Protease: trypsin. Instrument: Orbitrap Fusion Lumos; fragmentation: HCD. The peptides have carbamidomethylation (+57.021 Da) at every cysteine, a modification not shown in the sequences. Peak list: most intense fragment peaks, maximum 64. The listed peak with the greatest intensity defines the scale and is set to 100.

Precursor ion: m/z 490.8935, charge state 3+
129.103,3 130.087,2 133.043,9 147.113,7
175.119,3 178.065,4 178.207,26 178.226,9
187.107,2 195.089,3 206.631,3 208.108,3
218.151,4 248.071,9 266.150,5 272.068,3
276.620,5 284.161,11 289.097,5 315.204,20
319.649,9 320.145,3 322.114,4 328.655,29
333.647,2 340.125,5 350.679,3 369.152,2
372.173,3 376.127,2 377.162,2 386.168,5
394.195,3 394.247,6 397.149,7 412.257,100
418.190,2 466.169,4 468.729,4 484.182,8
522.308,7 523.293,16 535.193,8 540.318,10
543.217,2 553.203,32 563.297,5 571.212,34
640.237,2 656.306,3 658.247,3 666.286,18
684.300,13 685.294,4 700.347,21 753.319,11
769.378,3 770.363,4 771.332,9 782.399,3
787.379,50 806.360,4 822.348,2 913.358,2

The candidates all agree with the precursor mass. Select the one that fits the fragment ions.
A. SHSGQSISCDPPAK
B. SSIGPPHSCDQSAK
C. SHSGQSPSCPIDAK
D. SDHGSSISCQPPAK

D fits best. Matched b and y fragment ions: 6 for A, 2 for B, 3 for C and 17 for D.

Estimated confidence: firm, 99%
Matched peaks: 129.103 (y1-H2O); 130.087 (y1-NH3); 133.043 (imm(C(cam))); 147.113 (y1); 195.089 (int. HG); 206.631 (y4^2); 218.151 (y2); 248.071 (int. SC); 266.150 (int. PPA); 289.097 (int. CQ); 315.204 (y3); 322.114 (b3-H2O); 333.647 (b7-H2O^2); 340.125 (b3); 350.679 (y6^2); 369.152 (a4); 377.162 (b8-H2O^2); 386.168 (b8^2); 394.195 (y7^2); 394.247 (y4-H2O); 397.149 (b4); 412.257 (y4); 466.169 (b5-H2O); 484.182 (b5); 523.293 (y5-NH3); 540.318 (y5); 543.217 (a6); 553.203 (b6-H2O); 571.212 (b6); 656.306 (a7); 666.286 (b7-H2O); 684.300 (b7); 700.347 (y6); 753.319 (b8-H2O); 769.378 (y7-H2O); 770.363 (y7-NH3); 771.332 (b8); 787.379 (y7); 913.358 (b9-H2O)